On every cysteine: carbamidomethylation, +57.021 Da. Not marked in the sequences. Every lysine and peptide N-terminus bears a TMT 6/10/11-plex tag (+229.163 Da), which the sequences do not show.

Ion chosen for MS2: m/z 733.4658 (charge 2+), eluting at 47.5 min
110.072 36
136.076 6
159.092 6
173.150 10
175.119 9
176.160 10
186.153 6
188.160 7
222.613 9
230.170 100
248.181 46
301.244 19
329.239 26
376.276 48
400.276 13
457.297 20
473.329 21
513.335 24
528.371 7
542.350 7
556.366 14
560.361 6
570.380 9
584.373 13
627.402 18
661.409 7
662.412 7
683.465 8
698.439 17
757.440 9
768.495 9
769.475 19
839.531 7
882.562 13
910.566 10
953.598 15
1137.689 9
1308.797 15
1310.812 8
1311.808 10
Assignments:
| m/z | ion |
|---|---|
| 376.276 | y1+ |
| 513.335 | y2+ |
| 584.373 | y3+ |
| 768.495 | y5+ |
| 839.531 | y6+ |
| 910.566 | y7+ |
| 1137.689 | y10+ |
| 329.239 | b1+ |
| 400.276 | b2+ |
| 457.297 | b3+ |
| 556.366 | b4+ |
| 627.402 | b5+ |
| 698.439 | b6+ |
| 769.475 | b7+ |
| 882.562 | b8+ |
| 953.598 | b9+ |
| 301.244 | a1+ |
| 528.371 | a4+ |
| 110.072 | imm(H) |
| 230.170 | intact tag |
Suggested sequence: VAGVAAALAHK 99%
Modified residues: only the fixed ones; Formula: C61[13C]8H118N16[15N]2O16; Calculated mass: 1464.9182 Da; Cleavages seen: 10 of 10; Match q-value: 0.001; Peptide ends: one end was not made by the enzyme; Residues the ladder does not order: none

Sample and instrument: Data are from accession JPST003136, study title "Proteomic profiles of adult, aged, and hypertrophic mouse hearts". Sample source (organism): Mus musculus. Conditions of this sample: strain: C57BL/6J; material: heart left ventricle. Protein cleavage by trypsin. The fragmentation method was HCD, and the measurements were made on Q Exactive.